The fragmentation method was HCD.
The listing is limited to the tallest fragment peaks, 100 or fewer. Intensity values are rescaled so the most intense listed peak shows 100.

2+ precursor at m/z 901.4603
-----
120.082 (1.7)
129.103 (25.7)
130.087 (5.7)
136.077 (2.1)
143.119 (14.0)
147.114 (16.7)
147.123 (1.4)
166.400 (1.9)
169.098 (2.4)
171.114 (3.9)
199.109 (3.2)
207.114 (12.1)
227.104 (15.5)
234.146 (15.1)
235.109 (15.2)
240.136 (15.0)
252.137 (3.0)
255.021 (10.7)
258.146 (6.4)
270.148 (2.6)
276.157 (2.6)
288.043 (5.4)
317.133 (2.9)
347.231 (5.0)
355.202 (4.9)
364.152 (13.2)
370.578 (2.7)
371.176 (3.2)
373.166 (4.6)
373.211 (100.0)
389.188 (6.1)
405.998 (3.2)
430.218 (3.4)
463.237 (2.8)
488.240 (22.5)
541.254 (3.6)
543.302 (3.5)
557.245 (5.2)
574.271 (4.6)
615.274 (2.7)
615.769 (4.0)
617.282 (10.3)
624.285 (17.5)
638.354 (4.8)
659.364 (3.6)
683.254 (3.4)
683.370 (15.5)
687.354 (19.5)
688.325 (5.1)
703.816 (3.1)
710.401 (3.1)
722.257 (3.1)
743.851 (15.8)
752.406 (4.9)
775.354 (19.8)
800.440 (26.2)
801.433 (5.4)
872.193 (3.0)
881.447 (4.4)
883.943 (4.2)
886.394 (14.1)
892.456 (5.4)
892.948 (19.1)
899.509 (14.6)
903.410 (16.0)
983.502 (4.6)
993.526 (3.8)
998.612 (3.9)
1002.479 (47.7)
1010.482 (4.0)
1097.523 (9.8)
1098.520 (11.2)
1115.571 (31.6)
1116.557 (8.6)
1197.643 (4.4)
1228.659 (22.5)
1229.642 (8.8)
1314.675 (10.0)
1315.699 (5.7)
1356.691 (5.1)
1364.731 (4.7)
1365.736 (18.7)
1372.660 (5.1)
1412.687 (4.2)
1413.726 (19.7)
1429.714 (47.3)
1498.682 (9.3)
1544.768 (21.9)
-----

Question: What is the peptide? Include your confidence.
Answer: KEMGQLIVQSAEDPEK [0.99]

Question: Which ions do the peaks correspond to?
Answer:
  129.103 y1-H2O
  130.087 y1-NH3
  147.114 y1
  199.109 internal-PE-CO
  227.104 internal-PE
  240.136 b2-H2O
  258.146 b2
  276.157 y2
  355.202 y3-H2O
  371.176 b3-H2O
  373.211 y3
  389.188 b3
  430.218 internal-MGQL
  488.240 y4
  557.245 b5-NH3
  574.271 b5
  617.282 y5
  659.364 a6
  687.354 b6
  688.325 y6
  775.354 y7
  800.440 b7
  886.394 y8-NH3
  892.456 prec-H2O²⁺
  892.948 prec-NH3²⁺
  899.509 b8
  903.410 y8
  1002.479 y9
  1115.571 y10
  1228.659 y11
  1314.675 b12
  1356.691 y12
  1412.687 b13-NH3
  1413.726 y13
  1429.714 b13
  1544.768 y14

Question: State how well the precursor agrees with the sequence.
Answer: The m/z calculates to 901.4537, so the error is +7.4 ppm.

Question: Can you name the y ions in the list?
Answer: y1, y2, y3, y4, y5, y6, y7, y8, y9, y10, y11, y12, y13 and y14.